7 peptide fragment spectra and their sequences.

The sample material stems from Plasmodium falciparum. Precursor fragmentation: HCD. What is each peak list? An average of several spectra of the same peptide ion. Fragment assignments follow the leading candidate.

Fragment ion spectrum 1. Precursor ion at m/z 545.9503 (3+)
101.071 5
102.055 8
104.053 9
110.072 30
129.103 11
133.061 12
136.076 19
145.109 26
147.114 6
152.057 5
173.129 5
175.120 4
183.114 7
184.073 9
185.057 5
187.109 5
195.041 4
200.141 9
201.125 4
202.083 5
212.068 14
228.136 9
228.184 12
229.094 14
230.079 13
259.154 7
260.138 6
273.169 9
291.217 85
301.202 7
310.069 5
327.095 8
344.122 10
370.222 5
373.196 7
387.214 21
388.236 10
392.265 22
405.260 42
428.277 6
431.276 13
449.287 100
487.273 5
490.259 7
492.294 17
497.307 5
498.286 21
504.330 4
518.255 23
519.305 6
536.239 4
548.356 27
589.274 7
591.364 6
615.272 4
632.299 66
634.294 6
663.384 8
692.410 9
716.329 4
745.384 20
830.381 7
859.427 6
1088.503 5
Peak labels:
* 449.287 = y_3+
* 291.217 = y_1+
* 632.299 = b_4+
* 548.356 = y_4+
* 145.109 = whole tag
* 518.255 = b_3+
* 392.265 = y_2+
* 387.214 = b_2+
* 745.384 = b_5+
* 229.094 = NN internal
* 431.276 = y_3-H2O+
* 230.079 = ND internal
* 344.122 = NND internal
* 228.136 = NI internal
* 200.141 = NI-CO internal
* 273.169 = b_1+
* 104.053 = imm(M)
* 663.384 = y_5+
* 490.259 = a_3+
* 859.427 = b_6+
* 202.083 = ND-CO internal
* 1088.503 = b_8+
* 101.071 = imm(Q)
* 615.272 = b_4-NH3+
Assignment: [iTRAQ4plex]-QNMNINNDVGTK[iTRAQ4plex], probability 0.99

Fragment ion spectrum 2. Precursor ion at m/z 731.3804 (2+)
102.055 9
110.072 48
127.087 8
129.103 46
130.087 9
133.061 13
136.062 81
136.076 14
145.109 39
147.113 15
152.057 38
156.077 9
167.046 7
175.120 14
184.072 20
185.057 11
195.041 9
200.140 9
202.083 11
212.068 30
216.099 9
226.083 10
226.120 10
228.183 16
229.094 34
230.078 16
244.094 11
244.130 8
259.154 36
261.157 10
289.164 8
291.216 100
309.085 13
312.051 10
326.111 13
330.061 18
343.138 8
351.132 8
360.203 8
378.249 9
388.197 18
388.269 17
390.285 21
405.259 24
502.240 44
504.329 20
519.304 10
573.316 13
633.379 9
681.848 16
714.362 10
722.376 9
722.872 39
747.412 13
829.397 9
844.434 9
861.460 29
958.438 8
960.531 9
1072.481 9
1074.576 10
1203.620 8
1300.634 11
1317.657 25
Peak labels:
* 291.216 = y_1+
* 502.240 = b_3+
* 722.872 = prec-NH3++
* 145.109 = whole tag
* 259.154 = b_1+
* 861.460 = y_6+
* 390.285 = y_2+
* 504.329 = y_3+
* 388.197 = b_2+
* 747.412 = y_5+
* 1074.576 = y_8+
* 722.376 = prec-H2O++
* 844.434 = y_6-NH3+
* 633.379 = y_4+
* 960.531 = y_7+
* 1072.481 = b_8+
* 829.397 = b_6+
* 102.055 = imm(E)
* 958.438 = b_7+
* 1203.620 = y_9+
* 360.203 = a_2+
Assignment: [iTRAQ4plex]-NENVNNENVK[iTRAQ4plex], probability 0.99

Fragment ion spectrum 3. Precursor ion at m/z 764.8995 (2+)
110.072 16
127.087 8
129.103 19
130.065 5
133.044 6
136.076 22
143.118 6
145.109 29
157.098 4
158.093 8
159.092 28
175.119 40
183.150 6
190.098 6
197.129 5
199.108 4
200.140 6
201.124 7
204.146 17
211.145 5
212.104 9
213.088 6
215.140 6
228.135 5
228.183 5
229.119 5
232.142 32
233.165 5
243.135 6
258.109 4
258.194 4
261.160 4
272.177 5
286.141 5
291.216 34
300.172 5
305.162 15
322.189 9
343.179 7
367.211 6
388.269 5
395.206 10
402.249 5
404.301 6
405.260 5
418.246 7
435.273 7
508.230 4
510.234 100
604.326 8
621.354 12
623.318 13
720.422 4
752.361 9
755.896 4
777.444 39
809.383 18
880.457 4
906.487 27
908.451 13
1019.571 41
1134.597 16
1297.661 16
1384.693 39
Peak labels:
* 510.234 = b_3+
* 1019.571 = y_8+
* 175.119 = y_1+
* 777.444 = y_6+
* 232.142 = b_1+
* 145.109 = whole tag
* 159.092 = imm(W)
* 906.487 = y_7+
* 136.076 = imm(Y)
* 129.103 = GV-CO internal
* 809.383 = b_6+
* 204.146 = a_1+
* 1297.661 = y_10+
* 1134.597 = y_9+
* 305.162 = y_2-NH3+
* 623.318 = b_4+
* 908.451 = b_7+
* 621.354 = y_4+
* 395.206 = b_2+
* 752.361 = b_5+
* 322.189 = y_2+
* 158.093 = y_1-NH3+
* 604.326 = y_4-NH3+
* 343.179 = GVW internal
* 435.273 = y_3+
* 418.246 = y_3-NH3+
* 201.124 = DI-CO internal
* 243.135 = IE internal
* 215.140 = IE-CO internal
* 367.211 = a_2+
* 272.177 = WL-CO internal
* 300.172 = WL internal
* 233.165 = LF-CO internal
* 229.119 = DI internal
* 286.141 = EGV internal
* 720.422 = y_5+
* 880.457 = a_7+
* 261.160 = LF internal
* 157.098 = GV internal
* 755.896 = prec-H2O++
Assignment: [iTRAQ4plex]-SYDIEGVWLFR, probability 0.99

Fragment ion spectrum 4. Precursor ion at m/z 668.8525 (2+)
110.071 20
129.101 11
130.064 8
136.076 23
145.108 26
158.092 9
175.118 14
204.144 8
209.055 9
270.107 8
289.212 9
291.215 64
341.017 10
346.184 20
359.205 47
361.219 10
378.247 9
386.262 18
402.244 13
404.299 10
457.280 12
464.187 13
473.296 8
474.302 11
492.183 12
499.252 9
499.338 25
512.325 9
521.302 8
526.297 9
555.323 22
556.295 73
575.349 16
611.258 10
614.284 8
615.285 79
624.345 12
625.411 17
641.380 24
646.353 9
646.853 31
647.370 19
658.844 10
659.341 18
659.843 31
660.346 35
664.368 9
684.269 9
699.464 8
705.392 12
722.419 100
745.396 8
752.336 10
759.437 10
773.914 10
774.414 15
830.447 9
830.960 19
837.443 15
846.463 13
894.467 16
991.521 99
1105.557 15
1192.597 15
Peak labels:
* 722.419 = y_6+
* 991.521 = y_9+
* 615.285 = b_5+
* 660.346 = prec-H2O++ 13C
* 659.843 = prec-H2O++
* 145.108 = whole tag
* 346.184 = b_2+
* 575.349 = y_5+
* 894.467 = y_8+
* 1105.557 = y_10+
* 837.443 = y_7+
* 175.118 = y_1+
* 705.392 = y_6-NH3+
* 457.280 = y_4-NH3+
* 474.302 = y_4+
* 361.219 = y_3+
* 158.092 = y_1-NH3+
* 270.107 = PGD internal
* 204.144 = a_1+
Assignment: [iTRAQ4plex]-SNPGDFTLSVR, probability 0.99

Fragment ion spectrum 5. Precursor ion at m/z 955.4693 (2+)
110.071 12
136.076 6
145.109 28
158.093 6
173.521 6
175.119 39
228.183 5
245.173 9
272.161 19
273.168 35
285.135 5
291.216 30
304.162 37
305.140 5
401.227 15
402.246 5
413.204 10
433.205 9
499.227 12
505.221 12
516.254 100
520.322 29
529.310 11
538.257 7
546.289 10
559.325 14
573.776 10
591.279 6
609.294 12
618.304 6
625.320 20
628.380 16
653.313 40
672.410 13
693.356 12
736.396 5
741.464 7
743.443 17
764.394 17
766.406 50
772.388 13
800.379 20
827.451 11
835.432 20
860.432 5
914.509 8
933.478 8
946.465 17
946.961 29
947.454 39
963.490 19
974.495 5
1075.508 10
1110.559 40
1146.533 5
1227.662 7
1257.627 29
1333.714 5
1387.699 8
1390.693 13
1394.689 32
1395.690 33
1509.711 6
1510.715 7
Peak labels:
* 516.254 = b_3+
* 1110.559 = y_9+
* 653.313 = b_4+
* 947.454 = b_6+
* 175.119 = y_1+
* 304.162 = y_2+
* 273.168 = b_1+
* 1395.690 = y_11+ 13C
* 1394.689 = y_11+
* 1257.627 = y_10+
* 946.961 = prec-NH3++
* 145.109 = whole tag
* 835.432 = y_7+
* 625.320 = a_4+
* 800.379 = b_5+
* 963.490 = y_8+
* 764.394 = y_6+
* 946.465 = prec-H2O++
* 401.227 = b_2+
* 772.388 = a_5+
* 693.356 = y_5+
* 609.294 = b_9++
* 110.071 = imm(H)
* 499.227 = b_3-NH3+
* 573.776 = b_8++
* 1075.508 = b_7+
* 546.289 = y_4+
* 245.173 = a_1+
* 433.205 = y_3+
* 538.257 = b_7++
* 1510.715 = y_12+ 13C
* 1509.711 = y_12+
* 158.093 = y_1-NH3+
* 285.135 = HF internal
Assignment: [iTRAQ4plex]-QQDHFFQAAFLEER, probability 0.99

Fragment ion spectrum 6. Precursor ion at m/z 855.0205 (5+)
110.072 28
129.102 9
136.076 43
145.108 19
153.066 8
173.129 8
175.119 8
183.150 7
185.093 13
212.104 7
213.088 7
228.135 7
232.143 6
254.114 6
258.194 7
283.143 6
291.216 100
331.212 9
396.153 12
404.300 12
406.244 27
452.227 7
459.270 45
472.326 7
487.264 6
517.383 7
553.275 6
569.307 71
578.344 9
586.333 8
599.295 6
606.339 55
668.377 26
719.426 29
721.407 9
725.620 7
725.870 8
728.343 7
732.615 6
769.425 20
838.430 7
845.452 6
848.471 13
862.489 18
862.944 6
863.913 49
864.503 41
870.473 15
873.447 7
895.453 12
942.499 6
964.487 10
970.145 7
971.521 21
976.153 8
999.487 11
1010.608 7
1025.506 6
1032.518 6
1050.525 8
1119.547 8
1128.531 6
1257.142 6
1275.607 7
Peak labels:
* 291.216 = y_1+
* 569.307 = y_3+
* 606.339 = b_4+
* 459.270 = b_3+
* 136.076 = imm(Y)
* 719.426 = b_5+
* 110.072 = imm(H)
* 406.244 = y_2+
* 668.377 = y_4+
* 971.521 = y_7+
* 769.425 = y_5+
* 145.108 = whole tag
* 870.473 = y_6+
* 848.471 = b_6+
* 185.093 = SP internal
* 331.212 = b_2+
* 578.344 = a_4+
* 1119.547 = b_9-H2O+
* 1050.525 = b_8+
* 838.430 = b_21+++
* 228.135 = VQ internal
* 1257.142 = b_21++
* 1032.518 = b_8-H2O+
* 232.143 = b_1+
Assignment: [iTRAQ4plex]-SVQFLEDSSPLSHPIRPESYVSM[Oxidation]ENFYTTTVYDK[iTRAQ4plex], probability 0.90

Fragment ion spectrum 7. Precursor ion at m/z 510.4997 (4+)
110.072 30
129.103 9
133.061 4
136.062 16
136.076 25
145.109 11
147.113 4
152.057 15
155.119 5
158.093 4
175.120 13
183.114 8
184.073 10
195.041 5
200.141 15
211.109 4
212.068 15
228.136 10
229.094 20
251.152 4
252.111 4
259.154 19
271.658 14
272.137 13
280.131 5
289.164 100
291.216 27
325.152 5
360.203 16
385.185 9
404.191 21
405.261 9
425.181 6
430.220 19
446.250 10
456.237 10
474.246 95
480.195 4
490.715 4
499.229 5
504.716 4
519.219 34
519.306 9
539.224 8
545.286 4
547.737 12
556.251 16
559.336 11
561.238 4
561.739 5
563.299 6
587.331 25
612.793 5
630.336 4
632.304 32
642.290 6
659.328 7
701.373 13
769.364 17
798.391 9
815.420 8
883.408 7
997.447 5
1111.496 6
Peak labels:
* 289.164 = y_2+
* 474.246 = b_3+
* 519.219 = y_4+
* 632.304 = y_5+
* 110.072 = imm(H)
* 587.331 = b_4+
* 404.191 = y_3+
* 229.094 = NN internal
* 259.154 = b_1+
* 769.364 = y_6+
* 360.203 = b_2+
* 556.251 = y_9++
* 200.141 = NI-CO internal
* 272.137 = y_2-NH3+
* 701.373 = b_5+
* 175.120 = y_1+
* 547.737 = y_9-NH3++
* 145.109 = whole tag
* 559.336 = a_4+
* 446.250 = a_3+
* 456.237 = b_3-H2O+
* 228.136 = NI internal
* 798.391 = b_6-NH3+
* 385.185 = y_6++
* 815.420 = b_6+
* 883.408 = y_7+
* 1111.496 = y_9+
* 997.447 = y_8+
* 612.793 = y_10++
* 499.229 = y_8++
* 252.111 = NH internal
* 251.152 = HI internal
* 480.195 = NNNH internal
* 490.715 = y_8-NH3++
* 158.093 = y_1-NH3+
Assignment: [iTRAQ4plex]-NTNINNINNNHIDDNR, probability 0.99